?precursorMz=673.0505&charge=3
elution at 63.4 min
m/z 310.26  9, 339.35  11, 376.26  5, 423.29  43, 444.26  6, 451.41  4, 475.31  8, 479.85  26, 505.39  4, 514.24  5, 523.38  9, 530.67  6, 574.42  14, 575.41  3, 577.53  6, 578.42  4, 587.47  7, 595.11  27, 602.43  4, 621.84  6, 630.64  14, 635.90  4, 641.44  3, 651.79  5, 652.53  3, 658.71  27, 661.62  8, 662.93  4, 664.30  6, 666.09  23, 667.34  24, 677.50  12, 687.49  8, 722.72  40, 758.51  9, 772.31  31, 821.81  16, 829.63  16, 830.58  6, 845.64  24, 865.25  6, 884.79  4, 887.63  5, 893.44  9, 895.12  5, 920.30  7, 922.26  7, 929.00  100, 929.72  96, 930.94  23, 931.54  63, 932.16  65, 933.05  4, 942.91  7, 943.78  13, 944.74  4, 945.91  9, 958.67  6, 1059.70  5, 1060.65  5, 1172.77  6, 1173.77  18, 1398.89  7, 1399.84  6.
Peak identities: 423.29: b5^2+ | 722.72: b11^2+ | 772.31: b12^2+ | 595.11: b8^2+ | 479.85: y10^2+ or b6^2+ | 845.64: b5 | 667.34: p-18^3+ | 666.09: b10^2+ | 829.63: y9 | 821.81: b13^2+ | 630.64: b9^2+ | 574.42: y6 | 893.44: b15^2+ | 310.26: b3^2+ | 758.51: y8 | 687.49: y7 | 475.31: y5 | 922.26: b16^2+ | 1398.89: y14 | 1172.77: y12 | 830.58: y9 13C | 1399.84: y14 13C | 865.25: b14^2+ | 651.79: y13^2+ | 376.26: y4 | 602.43: b3-17 | 884.79: b15-18^2+ | 575.41: y6 13C
Assignment: [TMTpro]-TGRPELTEAAIVVSGGR (confidence 0.99)
Molecular formula: C80[13C]7H150N24[15N]2O28; Calculated monoisotopic mass: 2016.1288 Da; Precursor error: +0.4 ppm; Backbone bonds with an ion: 12 of 16; Termini: one end was not made by the enzyme; Order not fixed by the main ion series: T1-R3, L6-E8

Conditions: The analysed material came from Streptomyces venezuelae. The study asks how the response regulator MtrA controls development in Streptomyces venezuelae, whose deletion mutant is bald on R2YE but sporulates on MYM agar. Wild-type and mtrA deletion strains were grown on MYM or R2YE (without glucose) agar and compared by TMT-multiplexed proteomics. Sample conditions: strain: NRRL B-65442; material: mycelium from agar colonies; time: 5 days; mixed channels: wild type and mtrA deletion, each on MYM agar and R2YE agar; genome: NZ_CP018074.1. The peptides come from proteins digested with trypsin. Fragmentation: CID; instrument: Orbitrap Eclipse. Fragment masses are of low resolution, good to about 0.5 m/z.